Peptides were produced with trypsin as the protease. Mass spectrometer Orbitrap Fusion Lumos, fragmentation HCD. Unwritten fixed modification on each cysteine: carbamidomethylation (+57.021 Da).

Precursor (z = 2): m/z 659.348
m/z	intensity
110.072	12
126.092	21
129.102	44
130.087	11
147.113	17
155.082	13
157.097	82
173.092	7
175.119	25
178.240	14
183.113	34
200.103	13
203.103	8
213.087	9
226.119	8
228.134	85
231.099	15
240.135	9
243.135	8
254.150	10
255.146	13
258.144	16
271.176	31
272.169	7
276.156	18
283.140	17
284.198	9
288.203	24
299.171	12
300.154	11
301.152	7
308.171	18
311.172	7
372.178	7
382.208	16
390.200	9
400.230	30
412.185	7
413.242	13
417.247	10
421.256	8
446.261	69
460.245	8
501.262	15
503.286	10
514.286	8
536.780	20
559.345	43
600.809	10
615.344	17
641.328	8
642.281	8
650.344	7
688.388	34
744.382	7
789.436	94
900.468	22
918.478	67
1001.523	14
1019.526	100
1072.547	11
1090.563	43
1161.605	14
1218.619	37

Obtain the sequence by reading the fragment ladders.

With m/z 659.348 and charge 2+, the precursor has a neutral mass of 1316.681 Da.

In the y series, reading runs from the C-terminus and begins at water plus a proton (19.018):
y1 147.113: +128.095 = K
y2 276.156: +129.043 = E
y? 446.261: +170.105 = a mass that would fit A + V, or G + L/I
y? 559.345: +113.084 = L/I
y? 688.388: +129.043 = E
y? 789.436: +101.048 = T
y? 918.478: +129.042 = E
y? 1019.526: +101.048 = T
y? 1090.563: +71.037 = A
y? 1161.605: +71.042 = A
y? 1218.619: +57.014 = G
MH+ minus the last y ion: 99.07 = V

b ladder from the N-terminus, baseline proton = 1.007:
b? 157.097: +156.090 = a mass that would fit R, or G + V
b? 228.134: +71.037 = A
b? 299.171: +71.037 = A

The steps fix VGAATETEL[170.105]EK, where a mass stands for residues that they leave open. L stands for leucine or isoleucine, which have the same mass.

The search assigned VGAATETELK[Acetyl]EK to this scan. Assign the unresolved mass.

170.105: K[Acetyl], 170.106 by calculation
The peptide's calculated mass is 1316.682 Da.

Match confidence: 90%
Peak assignments:
imm(K(ac)-NH3) 126.092
a2 129.102
y1-NH3 130.087
y1 147.113
internal AT-H2O 155.082
b2 157.097
internal AT 173.092
internal GAA 200.103
internal TE-CO 203.103
internal TE-H2O 213.087
b3 228.134
internal TE 231.099
internal EL 243.135
y2-H2O 258.144
a4 271.176
y2 276.156
internal LK[Acetyl] 284.198
b4 299.171
internal K[Acetyl]E 300.154
internal GAAT 301.152
b5-H2O 382.208
internal ELK[Acetyl] 413.242
y3 446.261
y8-H2O^2+ 501.262
internal TELK[Acetyl] 514.286
y9-H2O^2+ 536.780
y4 559.345
y11-H2O^2+ 600.809
precursor-H2O^2+ 650.344
y5 688.388
y6 789.436
y7-H2O 900.468
y7 918.478
y8-H2O 1001.523
y8 1019.526
y9-H2O 1072.547
y9 1090.563
y10 1161.605
y11 1218.619